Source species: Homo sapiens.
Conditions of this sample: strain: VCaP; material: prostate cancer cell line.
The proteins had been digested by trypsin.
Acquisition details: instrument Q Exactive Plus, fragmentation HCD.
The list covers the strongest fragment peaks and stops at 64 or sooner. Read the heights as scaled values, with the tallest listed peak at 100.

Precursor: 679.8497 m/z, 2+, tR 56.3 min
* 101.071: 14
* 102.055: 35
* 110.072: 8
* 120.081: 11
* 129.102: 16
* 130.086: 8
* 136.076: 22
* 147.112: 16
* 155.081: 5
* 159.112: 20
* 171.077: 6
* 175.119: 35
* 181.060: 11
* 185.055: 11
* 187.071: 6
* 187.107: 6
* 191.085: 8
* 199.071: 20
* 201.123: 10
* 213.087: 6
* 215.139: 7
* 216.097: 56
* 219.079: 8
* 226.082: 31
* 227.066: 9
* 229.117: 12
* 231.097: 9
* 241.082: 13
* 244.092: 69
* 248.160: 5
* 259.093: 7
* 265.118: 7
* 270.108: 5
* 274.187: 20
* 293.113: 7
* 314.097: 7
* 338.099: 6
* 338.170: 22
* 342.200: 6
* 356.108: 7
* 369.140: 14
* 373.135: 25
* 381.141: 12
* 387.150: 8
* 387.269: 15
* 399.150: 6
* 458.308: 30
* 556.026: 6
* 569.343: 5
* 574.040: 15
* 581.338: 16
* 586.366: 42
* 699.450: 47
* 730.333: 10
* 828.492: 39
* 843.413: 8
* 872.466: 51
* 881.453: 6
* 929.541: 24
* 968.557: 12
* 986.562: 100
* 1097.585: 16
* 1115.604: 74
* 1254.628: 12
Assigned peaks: 175.12 y1 +R | 274.19 y2 +V | 387.27 y3 +I | 458.31 y4 +A | 586.37 y5 +Q | 699.45 y6 +L | 828.49 y7 +E | 929.54 y8 +T | 986.56 y9 +G | 1115.60 y10 +E | 244.09 b2 +NE | 373.14 b3 +E | 569.34 y5-NH3 | 968.56 y9-H2O | 1097.59 y10-H2O | 226.08 b2-H2O | 227.07 b2-NH3 | 356.11 b3-NH3 | 216.10 a2 | 187.07 int(EG) | 213.09 int(TE-H2O) | 231.10 int(TE) | 241.08 int(EE-H2O) | 259.09 int(EE) | 101.07 Q immonium | 102.06 E immonium
Proposed peptide: NEEGTELQAIVR (confident, 99%)
Modified residues: none; Molecular formula: C56H95N17O22; Monoisotopic mass: 1357.6838 Da; Mass error: +0.8 ppm; Intensity explained: 63%; Organism: Homo sapiens; Order taken from the database: N1-E2